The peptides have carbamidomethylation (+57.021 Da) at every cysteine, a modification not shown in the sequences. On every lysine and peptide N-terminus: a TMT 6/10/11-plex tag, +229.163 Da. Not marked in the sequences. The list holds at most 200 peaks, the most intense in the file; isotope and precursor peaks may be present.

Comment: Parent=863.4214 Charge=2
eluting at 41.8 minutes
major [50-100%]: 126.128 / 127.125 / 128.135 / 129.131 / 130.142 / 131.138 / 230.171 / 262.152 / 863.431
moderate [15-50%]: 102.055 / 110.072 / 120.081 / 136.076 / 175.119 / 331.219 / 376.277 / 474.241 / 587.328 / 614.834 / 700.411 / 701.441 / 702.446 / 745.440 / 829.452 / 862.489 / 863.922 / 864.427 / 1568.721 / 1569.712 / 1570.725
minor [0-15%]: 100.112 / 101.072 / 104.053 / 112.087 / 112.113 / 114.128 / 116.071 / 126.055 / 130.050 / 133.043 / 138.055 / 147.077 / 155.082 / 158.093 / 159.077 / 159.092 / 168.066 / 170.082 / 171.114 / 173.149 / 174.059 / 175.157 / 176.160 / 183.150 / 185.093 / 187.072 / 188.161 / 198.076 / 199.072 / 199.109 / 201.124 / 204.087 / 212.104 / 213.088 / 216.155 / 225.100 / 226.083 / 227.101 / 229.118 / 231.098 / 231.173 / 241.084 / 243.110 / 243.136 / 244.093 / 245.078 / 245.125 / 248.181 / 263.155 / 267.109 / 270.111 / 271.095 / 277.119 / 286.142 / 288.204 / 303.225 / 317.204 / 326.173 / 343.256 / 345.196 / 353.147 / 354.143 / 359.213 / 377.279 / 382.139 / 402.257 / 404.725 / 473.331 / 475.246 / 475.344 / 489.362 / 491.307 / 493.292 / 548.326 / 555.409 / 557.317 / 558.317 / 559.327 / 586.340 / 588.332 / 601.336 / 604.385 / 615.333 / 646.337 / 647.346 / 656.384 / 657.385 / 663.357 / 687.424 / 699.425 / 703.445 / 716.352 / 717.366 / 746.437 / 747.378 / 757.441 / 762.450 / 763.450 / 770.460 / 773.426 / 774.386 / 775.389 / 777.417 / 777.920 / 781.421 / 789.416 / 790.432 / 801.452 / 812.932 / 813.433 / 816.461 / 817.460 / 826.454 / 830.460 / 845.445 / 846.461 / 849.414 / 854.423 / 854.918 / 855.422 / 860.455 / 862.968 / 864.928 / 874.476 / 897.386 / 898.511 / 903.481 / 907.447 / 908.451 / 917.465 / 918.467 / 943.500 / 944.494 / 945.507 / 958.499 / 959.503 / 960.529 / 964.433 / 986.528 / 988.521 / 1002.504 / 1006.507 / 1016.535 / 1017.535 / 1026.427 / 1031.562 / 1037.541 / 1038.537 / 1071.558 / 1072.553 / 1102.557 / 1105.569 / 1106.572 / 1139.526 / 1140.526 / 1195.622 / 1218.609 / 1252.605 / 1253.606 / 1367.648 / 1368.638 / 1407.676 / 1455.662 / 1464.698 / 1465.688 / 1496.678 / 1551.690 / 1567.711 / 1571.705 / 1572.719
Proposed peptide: EDILENQFMDSR (confidence 99%)
Intensity explained: 47%; Backbone bonds with an ion: 10 of 11; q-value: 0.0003; Species: Homo sapiens; Neutral mass: 1724.828 Da; Stretches of unproven order: M9-D10
Ions assigned: imm. Q = 101.072 | imm. E = 102.055 | imm. M = 104.053 | imm. R-NH3 = 112.087 | imm. F = 120.081 | reporter ion = 126.128 | reporter ion = 127.125 | reporter ion = 128.135 | reporter ion = 129.131 | reporter ion = 130.142 | reporter ion = 131.138 | y1-NH3 = 158.093 | y1 = 175.119 | intact tag = 230.171 | intact tag 13C = 231.173 | y2-NH3 = 245.125 | y2 = 262.152 | y2 13C = 263.155 | a1 = 331.219 | b1 = 359.213 | b2 = 474.241 | b2 13C = 475.246 | a3 = 559.327 | b3 = 587.328 | b3 13C = 588.332 | b4 = 700.411 | b5 = 829.452 | b5 13C = 830.460 | prec-H2O++ = 854.423 | prec-H2O++ 13C = 854.918 | prec-H2O++ 13C2 = 855.422 | y7 = 897.386 | b6 = 943.500 | y8 = 1026.427 | b7 = 1071.558 | b7 13C = 1072.553 | y9 = 1139.526 | y9 13C = 1140.526 | b8 = 1218.609 | y10 = 1252.605 | y10 13C = 1253.606 | y11 = 1367.648 | b10 = 1464.698

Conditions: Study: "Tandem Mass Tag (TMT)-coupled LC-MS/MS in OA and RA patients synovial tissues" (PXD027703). The biological material was derived from Homo sapiens. The sample: run type: fraction series; material: synovial tissue; mixed groups: rheumatoid arthritis pools and osteoarthritis pools; extract: high pH reversed-phase peptide fraction. Digested with trypsin. Measured on Q Exactive (HCD).